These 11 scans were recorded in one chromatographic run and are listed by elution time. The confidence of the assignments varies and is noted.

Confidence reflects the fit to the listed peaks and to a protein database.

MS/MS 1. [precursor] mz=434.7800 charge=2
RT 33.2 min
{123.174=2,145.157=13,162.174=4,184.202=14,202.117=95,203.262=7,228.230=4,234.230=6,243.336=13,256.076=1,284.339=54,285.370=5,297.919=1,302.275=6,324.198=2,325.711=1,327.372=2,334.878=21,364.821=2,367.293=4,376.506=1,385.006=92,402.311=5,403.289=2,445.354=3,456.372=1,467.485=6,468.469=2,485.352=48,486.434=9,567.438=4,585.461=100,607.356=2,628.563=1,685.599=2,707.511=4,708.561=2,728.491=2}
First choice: none found

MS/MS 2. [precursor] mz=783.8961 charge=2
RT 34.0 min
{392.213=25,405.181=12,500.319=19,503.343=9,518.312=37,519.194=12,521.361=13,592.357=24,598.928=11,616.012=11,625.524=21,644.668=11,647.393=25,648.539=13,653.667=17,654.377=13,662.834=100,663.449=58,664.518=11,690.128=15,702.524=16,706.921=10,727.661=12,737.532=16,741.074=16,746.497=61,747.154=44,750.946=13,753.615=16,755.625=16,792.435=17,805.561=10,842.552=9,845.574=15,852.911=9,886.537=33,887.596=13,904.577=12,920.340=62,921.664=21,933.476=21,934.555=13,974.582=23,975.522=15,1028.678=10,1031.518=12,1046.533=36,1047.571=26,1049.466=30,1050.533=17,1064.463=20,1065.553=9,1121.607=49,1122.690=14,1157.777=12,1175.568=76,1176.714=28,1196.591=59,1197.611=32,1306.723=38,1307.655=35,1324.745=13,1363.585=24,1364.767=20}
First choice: IEKFEKEAAEMGKG
Match confidence: strong
Alternative assignments: none
Chemical formula: C68H111N17O23S
Identified fragments:
m/z 518.312: b4
m/z 662.834: y12(2+)
m/z 975.522: b8
m/z 1031.518: y10-18
m/z 1046.533: b9
m/z 1049.466: y10
m/z 1175.568: b10
m/z 1196.591: y11
m/z 1197.611: y11 M+1
m/z 1307.655: y12-17

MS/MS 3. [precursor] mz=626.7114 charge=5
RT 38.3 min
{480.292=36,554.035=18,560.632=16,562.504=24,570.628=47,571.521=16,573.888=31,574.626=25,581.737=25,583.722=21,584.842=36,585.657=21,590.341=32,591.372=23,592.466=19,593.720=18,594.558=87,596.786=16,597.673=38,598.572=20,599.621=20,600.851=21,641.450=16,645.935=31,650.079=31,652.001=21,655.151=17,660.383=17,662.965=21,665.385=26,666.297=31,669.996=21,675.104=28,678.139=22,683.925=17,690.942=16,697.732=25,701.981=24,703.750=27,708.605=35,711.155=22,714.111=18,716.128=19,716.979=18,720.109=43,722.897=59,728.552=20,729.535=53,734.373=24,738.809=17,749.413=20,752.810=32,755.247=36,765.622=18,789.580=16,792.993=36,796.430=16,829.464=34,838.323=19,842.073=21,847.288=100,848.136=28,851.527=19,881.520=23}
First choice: no reliable match

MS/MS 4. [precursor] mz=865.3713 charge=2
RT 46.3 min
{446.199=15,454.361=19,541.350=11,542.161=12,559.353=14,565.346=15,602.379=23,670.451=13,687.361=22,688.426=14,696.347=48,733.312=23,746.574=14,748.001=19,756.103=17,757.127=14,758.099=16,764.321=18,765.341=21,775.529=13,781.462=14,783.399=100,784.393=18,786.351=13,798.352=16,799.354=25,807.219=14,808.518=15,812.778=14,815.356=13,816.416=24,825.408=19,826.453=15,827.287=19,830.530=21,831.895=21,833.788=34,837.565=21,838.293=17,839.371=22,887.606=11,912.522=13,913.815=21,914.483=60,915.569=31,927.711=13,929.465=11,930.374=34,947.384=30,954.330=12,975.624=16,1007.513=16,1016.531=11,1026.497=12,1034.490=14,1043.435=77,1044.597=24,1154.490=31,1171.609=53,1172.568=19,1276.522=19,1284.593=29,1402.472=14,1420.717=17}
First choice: SDNELQEMSNQGSKY
Match confidence: strong
Alternative assignments: none
Chemical formula: C69H108N20O30S | From protein: Clusterin (CLU, P10909)
Identified fragments:
m/z 696.347: y6
m/z 764.321: y13(2+)
m/z 765.341: y7-18
m/z 798.352: b7-18
m/z 930.374: b8-17
m/z 947.384: b8
m/z 1043.435: y9
m/z 1154.490: y10-17
m/z 1276.522: b11
m/z 1284.593: y11

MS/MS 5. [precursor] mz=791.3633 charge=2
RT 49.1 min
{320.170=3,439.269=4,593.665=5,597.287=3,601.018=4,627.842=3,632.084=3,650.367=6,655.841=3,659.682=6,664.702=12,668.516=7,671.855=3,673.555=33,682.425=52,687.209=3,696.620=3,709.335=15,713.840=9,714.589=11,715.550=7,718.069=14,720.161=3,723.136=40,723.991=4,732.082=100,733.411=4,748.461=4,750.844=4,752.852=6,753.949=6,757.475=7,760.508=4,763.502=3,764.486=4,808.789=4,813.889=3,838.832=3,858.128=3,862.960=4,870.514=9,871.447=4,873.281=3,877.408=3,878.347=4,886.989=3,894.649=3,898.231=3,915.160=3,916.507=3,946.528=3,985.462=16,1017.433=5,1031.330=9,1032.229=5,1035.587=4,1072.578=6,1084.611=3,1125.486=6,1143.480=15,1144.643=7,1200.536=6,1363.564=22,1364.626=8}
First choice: GNVYIHDADSAGYVT
Match confidence: moderate
Alternative assignments: none
Identified fragments:
m/z 597.287: y6
m/z 985.462: b9
m/z 1017.433: y10-18
m/z 1125.486: b11-18
m/z 1143.480: b11
m/z 1200.536: b12
m/z 1363.564: b13

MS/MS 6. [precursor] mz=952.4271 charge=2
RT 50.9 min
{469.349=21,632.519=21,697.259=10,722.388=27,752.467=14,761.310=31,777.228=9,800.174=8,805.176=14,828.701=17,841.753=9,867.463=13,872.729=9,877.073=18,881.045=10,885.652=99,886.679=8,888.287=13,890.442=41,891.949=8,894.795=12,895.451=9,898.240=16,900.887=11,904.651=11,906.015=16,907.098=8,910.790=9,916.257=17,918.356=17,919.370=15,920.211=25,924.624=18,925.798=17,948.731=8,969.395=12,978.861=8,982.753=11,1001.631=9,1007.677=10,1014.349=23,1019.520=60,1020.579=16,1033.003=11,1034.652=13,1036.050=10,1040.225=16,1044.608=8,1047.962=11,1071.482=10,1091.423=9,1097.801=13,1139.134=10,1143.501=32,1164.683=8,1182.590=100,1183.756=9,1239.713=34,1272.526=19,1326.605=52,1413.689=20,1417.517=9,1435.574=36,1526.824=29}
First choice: IKQVYEEEYGSSLEDD
Match confidence: strong
Alternative assignments: none
Chemical formula: C82H122N18O34 | From protein: Annexin A5 (ANXA5, P08758)
Identified fragments:
m/z 890.442: b7
m/z 1019.520: b8
m/z 1182.590: b9
m/z 1272.526: y11
m/z 1326.605: b11
m/z 1413.689: b12
m/z 1417.517: y12-18
m/z 1435.574: y12
m/z 1526.824: b13

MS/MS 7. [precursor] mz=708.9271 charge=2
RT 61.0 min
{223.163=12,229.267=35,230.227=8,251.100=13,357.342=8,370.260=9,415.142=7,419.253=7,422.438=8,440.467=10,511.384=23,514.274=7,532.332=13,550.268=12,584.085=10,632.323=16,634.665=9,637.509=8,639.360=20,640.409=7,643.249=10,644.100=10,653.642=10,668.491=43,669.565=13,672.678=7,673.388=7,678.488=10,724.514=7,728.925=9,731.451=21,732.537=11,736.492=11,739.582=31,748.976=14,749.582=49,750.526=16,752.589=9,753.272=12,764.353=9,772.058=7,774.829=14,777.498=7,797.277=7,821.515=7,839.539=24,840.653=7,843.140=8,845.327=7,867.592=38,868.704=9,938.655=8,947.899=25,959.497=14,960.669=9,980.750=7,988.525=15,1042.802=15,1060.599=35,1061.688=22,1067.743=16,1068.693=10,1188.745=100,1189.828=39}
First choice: unassigned

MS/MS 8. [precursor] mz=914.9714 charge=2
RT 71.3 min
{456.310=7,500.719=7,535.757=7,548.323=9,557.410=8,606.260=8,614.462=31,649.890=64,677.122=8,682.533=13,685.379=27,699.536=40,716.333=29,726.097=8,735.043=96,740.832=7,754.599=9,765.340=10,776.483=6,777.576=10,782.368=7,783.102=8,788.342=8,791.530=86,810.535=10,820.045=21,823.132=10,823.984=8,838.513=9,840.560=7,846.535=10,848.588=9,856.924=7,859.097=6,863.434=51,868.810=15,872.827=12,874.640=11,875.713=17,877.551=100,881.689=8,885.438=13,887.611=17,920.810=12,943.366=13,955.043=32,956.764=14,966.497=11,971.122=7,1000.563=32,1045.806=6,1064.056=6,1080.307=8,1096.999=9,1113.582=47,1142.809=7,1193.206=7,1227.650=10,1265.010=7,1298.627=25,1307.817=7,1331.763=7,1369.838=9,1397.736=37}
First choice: SPDRIFFHLNAVALGDG
Match confidence: weak
Alternative assignments: none
Identified fragments:
m/z 716.333: y8
m/z 863.434: b7
m/z 966.497: y10
m/z 1113.582: b9
m/z 1227.650: b10
m/z 1298.627: b11
m/z 1397.736: b12

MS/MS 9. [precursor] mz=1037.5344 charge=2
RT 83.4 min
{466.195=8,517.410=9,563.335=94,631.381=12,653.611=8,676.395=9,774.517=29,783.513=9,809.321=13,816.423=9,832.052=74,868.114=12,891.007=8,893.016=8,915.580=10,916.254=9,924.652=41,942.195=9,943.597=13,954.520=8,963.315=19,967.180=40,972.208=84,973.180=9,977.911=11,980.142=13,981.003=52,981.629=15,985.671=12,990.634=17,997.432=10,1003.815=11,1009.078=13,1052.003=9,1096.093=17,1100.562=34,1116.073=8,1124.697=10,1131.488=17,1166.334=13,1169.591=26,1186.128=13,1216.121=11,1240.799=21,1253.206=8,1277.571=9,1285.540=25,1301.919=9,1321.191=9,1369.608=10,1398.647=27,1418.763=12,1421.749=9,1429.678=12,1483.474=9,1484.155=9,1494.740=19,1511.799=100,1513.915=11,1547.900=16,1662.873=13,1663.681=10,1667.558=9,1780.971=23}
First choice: LPEVDRQMGSDGILRLSTS
Match confidence: very weak
Alternative assignments: none
Identified fragments:
m/z 563.335: y5
m/z 676.395: y6
m/z 891.007: b16(2+)
m/z 981.003: y18(2+)
m/z 1285.540: b12
m/z 1398.647: b13
m/z 1494.740: b14-17
m/z 1511.799: b14
m/z 1780.971: b16

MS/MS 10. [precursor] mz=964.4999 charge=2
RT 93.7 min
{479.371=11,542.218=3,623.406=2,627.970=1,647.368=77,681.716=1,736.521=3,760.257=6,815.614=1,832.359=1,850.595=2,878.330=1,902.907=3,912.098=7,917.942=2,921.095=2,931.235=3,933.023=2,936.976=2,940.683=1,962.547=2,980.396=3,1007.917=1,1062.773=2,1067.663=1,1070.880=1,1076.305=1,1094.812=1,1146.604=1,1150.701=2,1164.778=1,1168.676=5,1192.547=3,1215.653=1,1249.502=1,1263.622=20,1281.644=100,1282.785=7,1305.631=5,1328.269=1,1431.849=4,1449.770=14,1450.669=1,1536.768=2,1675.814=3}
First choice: APVELILSDETLPAPEFS
Match confidence: weak
Alternative assignments: none
Identified fragments:
m/z 1192.547: y11
m/z 1263.622: b12-18
m/z 1281.644: b12
m/z 1305.631: y12
m/z 1449.770: b14
m/z 1675.814: b16

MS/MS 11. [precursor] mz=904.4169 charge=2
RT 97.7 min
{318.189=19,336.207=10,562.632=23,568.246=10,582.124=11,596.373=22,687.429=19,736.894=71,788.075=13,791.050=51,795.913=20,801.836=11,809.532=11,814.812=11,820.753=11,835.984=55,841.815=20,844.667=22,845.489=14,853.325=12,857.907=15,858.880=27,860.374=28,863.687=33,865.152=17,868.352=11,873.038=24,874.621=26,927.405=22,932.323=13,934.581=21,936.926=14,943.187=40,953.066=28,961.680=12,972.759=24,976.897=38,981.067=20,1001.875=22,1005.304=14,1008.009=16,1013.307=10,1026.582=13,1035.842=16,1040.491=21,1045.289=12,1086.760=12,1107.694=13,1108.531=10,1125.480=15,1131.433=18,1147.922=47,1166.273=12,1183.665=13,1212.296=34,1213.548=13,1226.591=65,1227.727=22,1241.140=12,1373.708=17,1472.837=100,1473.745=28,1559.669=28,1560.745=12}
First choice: FPGFFSPM(ox)LGEFVSET
Match confidence: strong
Alternative assignments: none
Chemical formula: C86H118N16O25S | From protein: Fibrinogen alpha chain (FGA, P02671)
Identified fragments:
m/z 927.405: b8
m/z 1040.491: b9
m/z 1125.480: y10
m/z 1226.591: b11
m/z 1559.669: b14

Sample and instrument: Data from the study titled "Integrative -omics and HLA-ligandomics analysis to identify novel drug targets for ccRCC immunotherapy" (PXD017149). This sample is of Homo sapiens origin. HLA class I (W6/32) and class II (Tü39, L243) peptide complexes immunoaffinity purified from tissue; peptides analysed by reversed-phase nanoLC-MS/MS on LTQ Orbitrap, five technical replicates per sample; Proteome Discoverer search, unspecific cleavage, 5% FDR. Experimental condition: material: tumor tissue; clinical group: clear cell renal cell carcinoma; extract: HLA class II peptides (Tü39 and L243 immunoprecipitation). The experiment did not involve protease digestion of the sample. Instrument: LTQ Orbitrap, CID.